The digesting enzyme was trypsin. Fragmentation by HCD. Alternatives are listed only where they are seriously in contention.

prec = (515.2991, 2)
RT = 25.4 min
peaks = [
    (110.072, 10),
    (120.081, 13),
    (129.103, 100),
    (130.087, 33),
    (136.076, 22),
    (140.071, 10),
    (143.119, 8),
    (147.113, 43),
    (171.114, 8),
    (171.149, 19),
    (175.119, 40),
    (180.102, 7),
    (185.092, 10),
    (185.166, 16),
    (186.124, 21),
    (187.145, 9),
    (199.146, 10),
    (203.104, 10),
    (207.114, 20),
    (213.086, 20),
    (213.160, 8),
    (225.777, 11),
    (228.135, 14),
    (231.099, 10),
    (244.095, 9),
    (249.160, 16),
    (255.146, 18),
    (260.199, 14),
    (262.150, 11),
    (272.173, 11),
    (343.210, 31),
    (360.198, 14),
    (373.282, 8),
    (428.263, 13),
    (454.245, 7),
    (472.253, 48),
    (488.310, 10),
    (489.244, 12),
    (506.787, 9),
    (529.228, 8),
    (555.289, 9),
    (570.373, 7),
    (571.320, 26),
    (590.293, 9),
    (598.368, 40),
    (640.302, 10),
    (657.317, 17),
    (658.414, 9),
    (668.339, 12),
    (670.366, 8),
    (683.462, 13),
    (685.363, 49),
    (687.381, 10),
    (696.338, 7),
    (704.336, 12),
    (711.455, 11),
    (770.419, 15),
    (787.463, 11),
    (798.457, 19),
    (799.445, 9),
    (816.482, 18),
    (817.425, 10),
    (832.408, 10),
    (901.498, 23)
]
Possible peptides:
- KNEGIDLLK [very strong]
PTMs: none; Calculated monoisotopic mass: 1028.5866 Da; Error: -2.9 ppm; Intensity explained: 28%; Backbone bonds with an ion: 7 of 8; Neutral mass: 1028.584 Da
Assigned peaks:
m/z 129.103: y(1)-H2O
m/z 130.087: y(1)-NH3
m/z 147.113: y(1)
m/z 260.199: y(2)
m/z 373.282: y(3)
m/z 488.310: y(4)
m/z 506.787: precursor-NH3^2
m/z 640.302: b(6)-NH3
m/z 657.317: b(6)
m/z 658.414: y(6)
m/z 770.419: b(7)
m/z 787.463: y(7)
m/z 901.498: y(8)